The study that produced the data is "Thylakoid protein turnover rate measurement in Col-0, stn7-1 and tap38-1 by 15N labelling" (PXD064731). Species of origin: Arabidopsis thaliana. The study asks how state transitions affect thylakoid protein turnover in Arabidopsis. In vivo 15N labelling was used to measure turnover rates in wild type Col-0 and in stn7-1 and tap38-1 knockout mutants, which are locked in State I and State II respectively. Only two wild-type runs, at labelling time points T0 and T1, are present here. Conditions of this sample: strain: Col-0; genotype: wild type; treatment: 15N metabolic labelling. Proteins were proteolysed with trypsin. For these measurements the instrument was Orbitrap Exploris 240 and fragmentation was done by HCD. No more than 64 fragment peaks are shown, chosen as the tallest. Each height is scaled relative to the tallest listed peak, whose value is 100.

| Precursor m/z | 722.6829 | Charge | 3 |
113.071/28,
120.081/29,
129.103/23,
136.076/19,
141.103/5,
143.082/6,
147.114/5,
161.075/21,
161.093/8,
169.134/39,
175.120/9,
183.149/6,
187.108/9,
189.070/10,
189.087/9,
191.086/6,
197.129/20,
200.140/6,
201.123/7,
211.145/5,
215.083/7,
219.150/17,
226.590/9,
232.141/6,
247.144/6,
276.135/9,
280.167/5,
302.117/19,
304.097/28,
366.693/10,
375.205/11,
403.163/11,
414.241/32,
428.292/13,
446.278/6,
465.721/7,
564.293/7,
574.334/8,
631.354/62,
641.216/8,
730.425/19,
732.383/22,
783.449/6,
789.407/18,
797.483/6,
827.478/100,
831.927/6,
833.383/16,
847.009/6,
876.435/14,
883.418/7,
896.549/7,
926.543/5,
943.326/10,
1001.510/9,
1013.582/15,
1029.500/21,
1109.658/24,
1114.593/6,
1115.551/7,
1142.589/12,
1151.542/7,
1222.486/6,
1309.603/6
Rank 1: GMDVVDMGNPLSVPVGGATLGR with an aluminium ion in place of three protons (+23.958 Da) (unlocalised)
ID confidence: 90%
From protein: ATP synthase subunit beta, chloroplastic (atpB, P19366) | Protein positions: 88-109 | Organism: Arabidopsis thaliana | Measured neutral mass: 2165.027 Da
Ion assignments: {"a2": 161.075, "y1": 175.120, "b2": 189.070, "y2": 232.141, "b3": 304.097, "b4": 403.163, "y9^2+": 414.241, "y4": 446.278, "y6": 574.334, "y7": 631.354, "b6": 641.216, "y8": 730.425, "y9": 827.478, "y10": 926.543, "b9": 943.326, "y11": 1013.582, "b12-18": 1222.486}